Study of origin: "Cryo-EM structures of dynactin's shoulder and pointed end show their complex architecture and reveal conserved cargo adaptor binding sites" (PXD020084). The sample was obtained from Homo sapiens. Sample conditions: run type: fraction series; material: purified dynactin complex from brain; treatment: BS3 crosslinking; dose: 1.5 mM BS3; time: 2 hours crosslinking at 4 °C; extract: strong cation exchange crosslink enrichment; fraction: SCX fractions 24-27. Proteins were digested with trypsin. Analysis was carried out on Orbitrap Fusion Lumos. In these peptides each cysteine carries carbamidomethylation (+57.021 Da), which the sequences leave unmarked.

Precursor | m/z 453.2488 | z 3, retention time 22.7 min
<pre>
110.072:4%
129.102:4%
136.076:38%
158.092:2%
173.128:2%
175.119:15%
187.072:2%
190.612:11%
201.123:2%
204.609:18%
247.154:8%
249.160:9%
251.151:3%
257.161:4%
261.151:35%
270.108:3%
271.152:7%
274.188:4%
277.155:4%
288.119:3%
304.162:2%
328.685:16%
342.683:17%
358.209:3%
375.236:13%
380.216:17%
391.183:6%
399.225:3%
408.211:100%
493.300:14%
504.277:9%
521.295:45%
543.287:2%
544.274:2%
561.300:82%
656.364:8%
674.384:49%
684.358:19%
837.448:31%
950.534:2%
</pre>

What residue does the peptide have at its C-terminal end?
R, arginine.

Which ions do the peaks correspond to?
y1 = 175.119; y2 = 274.188; y3 = 375.236; y4 = 504.277; y5 = 561.300; y6 = 674.384; y7 = 837.448; y8 = 950.534; b2 = 271.152; b3 = 408.211; b3++ = 204.609; b4 = 521.295; b4++ = 261.151; b5 = 684.358; b5++ = 342.683; b6++ = 399.225; y1-NH3 = 158.092; y2-NH3 = 257.161; y3-NH3 = 358.209; y5-H2O = 543.287; y5-NH3 = 544.274; b3-NH3 = 391.183; a3 = 380.216; a4 = 493.300; a5 = 656.364; int(TV-CO) = 173.128; int(GE) = 187.072; int(TV) = 201.123; int(LY-CO) = 249.160; int(HL) = 251.151; int(GET-H2O) = 270.108; int(LY) = 277.155; int(GET) = 288.119; immonium H = 110.072; immonium Y = 136.076

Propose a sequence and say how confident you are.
{"RNHLYLGETVR": "almost certain"}